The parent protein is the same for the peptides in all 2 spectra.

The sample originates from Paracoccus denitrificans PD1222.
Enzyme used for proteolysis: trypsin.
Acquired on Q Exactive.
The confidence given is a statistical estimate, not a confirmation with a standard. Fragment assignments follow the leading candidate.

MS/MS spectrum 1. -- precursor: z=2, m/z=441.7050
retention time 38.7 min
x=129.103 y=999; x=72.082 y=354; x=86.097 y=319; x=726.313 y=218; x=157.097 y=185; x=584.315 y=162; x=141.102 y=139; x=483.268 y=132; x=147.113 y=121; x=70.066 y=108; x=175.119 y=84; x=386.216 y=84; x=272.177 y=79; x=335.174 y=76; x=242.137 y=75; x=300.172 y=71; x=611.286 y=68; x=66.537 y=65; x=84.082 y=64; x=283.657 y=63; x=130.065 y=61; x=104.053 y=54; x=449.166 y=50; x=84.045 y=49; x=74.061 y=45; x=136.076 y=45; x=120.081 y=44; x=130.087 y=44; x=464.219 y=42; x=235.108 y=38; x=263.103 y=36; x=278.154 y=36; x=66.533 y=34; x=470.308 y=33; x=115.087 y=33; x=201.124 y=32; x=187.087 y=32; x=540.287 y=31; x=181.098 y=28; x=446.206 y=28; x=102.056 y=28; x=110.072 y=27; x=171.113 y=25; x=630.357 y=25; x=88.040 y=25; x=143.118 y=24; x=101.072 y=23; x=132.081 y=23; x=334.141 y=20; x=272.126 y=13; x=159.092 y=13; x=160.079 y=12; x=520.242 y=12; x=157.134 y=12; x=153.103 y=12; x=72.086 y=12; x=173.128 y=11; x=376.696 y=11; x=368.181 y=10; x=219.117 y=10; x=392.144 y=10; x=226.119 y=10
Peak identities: 147.113 (y1), 278.154 (y2), 335.174 (y3), 464.219 (y4), 611.286 (y5), 726.313 (y6), 157.097 (b2), 272.126 (b3), 130.087 (y1-NH3), 446.206 (y4-H2O), 129.103 (a2), 235.108 (internal DF-CO), 263.103 (internal DF), 334.141 (internal FEG), 392.144 (internal DFE), 449.166 (internal DFEG), 72.082 (imm. V), 84.045 (imm. E-H2O), 84.082 (imm. K-NH3), 88.040 (imm. D), 102.056 (imm. E), 104.053 (imm. M), 120.081 (imm. F)
Putative peptide: GVDFEGMK (very high)

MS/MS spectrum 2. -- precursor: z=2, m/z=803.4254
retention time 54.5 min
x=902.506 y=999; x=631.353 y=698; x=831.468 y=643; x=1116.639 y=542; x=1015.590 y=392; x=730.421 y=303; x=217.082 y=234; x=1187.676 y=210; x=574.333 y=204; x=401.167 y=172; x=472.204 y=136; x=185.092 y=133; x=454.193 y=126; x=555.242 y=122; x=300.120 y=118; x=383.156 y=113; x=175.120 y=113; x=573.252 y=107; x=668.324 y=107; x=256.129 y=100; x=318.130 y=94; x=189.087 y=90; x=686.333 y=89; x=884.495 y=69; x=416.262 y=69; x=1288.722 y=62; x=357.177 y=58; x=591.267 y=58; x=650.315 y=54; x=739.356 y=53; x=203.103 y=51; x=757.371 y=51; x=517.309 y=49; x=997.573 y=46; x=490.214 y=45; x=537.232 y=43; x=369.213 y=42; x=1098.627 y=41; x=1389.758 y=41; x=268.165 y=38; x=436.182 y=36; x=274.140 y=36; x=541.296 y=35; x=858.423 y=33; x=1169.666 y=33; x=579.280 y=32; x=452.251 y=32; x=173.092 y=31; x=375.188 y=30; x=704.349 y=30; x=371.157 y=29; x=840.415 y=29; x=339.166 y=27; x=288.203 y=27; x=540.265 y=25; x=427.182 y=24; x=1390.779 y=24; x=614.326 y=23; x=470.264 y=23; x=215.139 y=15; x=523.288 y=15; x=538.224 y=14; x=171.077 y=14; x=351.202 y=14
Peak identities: 175.120 (y1), 288.203 (y2), 416.262 (y4), 517.309 (y5), 574.333 (y6), 631.353 (y7), 730.421 (y8), 831.468 (y9), 902.506 (y10), 1015.590 (y11), 1116.639 (y12), 1187.676 (y13), 1288.722 (y14), 1389.758 (y15), 217.082 (b2), 318.130 (b3), 490.214 (b5), 591.267 (b6), 704.349 (b7), 614.326 (y7-NH3), 884.495 (y10-H2O), 997.573 (y11-H2O), 1098.627 (y12-H2O), 1169.666 (y13-H2O), 300.120 (b3-H2O), 401.167 (b4-H2O), 472.204 (b5-H2O), 573.252 (b6-H2O), 686.333 (b7-H2O), 757.371 (b8-H2O), 858.423 (b9-H2O), 189.087 (a2), 173.092 (internal TA), 185.092 (internal TT-H2O), 203.103 (internal TT), 215.139 (internal TL), 256.129 (internal TTA-H2O), 274.140 (internal TTA), 375.188 (internal TTAT)
Putative peptide: SETTATLATVGGTGALR (very high)

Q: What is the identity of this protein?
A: Aromatic-amino-acid aminotransferase (tyrB, P95468).

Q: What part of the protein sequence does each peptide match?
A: SETTATLATVGGTGALR (89-105), GVDFEGMK (153-160).

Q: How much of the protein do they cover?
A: Residues covered: 25; residues in the protein: 394; coverage: 6%.